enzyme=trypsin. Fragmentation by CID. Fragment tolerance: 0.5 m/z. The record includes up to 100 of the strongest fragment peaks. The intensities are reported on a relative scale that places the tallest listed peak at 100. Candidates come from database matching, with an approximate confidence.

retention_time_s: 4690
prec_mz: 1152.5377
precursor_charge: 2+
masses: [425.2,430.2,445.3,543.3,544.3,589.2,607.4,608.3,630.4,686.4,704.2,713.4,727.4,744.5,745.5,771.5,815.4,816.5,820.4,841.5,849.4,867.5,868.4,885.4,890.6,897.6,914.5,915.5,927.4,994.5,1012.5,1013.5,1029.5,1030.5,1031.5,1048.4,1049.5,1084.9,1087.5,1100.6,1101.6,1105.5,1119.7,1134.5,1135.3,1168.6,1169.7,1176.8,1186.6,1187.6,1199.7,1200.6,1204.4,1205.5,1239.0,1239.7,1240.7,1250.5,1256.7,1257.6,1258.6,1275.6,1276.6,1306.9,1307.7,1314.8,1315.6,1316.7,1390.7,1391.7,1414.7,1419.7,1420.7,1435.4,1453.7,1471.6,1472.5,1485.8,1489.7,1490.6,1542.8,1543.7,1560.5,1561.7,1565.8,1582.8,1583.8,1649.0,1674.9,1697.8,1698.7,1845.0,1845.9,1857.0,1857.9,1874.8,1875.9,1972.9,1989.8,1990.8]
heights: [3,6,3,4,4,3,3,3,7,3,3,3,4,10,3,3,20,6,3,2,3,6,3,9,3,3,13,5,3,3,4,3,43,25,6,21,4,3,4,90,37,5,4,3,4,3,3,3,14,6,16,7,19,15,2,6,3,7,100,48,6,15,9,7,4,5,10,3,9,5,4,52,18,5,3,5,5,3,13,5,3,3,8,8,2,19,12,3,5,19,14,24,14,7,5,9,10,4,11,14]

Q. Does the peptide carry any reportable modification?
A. No reportable modification.

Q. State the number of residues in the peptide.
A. Length: 22 residues.

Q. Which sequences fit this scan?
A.
  GDSSIFDYYGVADVANSIDPAK (secure)

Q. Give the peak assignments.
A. 430.2: y4, 543.3: y5, 589.2: b6-18, 607.4: b6, 630.4: y6, 704.2: b7-18, 727.4: y7-17, 744.5: y7, 745.5: y7 iso1, 815.4: y8, 816.5: y8 iso1, 849.4: y16^2, 885.4: b8, 914.5: y9, 915.5: y9 iso1, 1012.5: y10-17, 1029.5: y10, 1048.4: b9, 1049.5: b9 iso1, 1087.5: b10-18, 1100.6: y11, 1101.6: y11 iso1, 1105.5: b10, 1186.6: b11-18, 1187.6: b11-18 iso1, 1199.7: y12, 1200.6: y12 iso1, 1204.4: b11, 1205.5: b11 iso1, 1256.7: y13, 1257.6: y13 iso1, 1275.6: b12, 1276.6: b12 iso1, 1390.7: b13, 1391.7: b13 iso1, 1419.7: y14, 1420.7: y14 iso1, 1471.6: b14-18, 1472.5: b14-18 iso1, 1489.7: b14, 1490.6: b14 iso1, 1542.8: b15-18, 1543.7: b15-18 iso1, 1560.5: b15, 1561.7: b15 iso1, 1565.8: y15-17, 1582.8: y15, 1583.8: y15 iso1, 1697.8: y16, 1698.7: y16 iso1, 1845.0: y17, 1845.9: y17 iso1, 1857.0: b18-18, 1874.8: b18, 1875.9: b18 iso1, 1972.9: b19-17, 1989.8: b19, 1990.8: b19 iso1

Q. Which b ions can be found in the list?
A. b6, b8, b9, b10, b11, b12, b13, b14, b15, b18 and b19.

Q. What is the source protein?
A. GDSL-like Lipase/Acylhydrolase (SAMN02745229_02877, A0A1M6A4P7, Butyrivibrio fibrisolvens), residues 169 to 190.

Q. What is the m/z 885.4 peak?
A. The m/z 885.4 peak is b8, meaning the first 8 residues (GDSSIFDY), charge 1+.

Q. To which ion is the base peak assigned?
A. What appears at m/z 1256.7 is y13, namely the last 13 residues (GVADVANSIDPAK), charge 1+.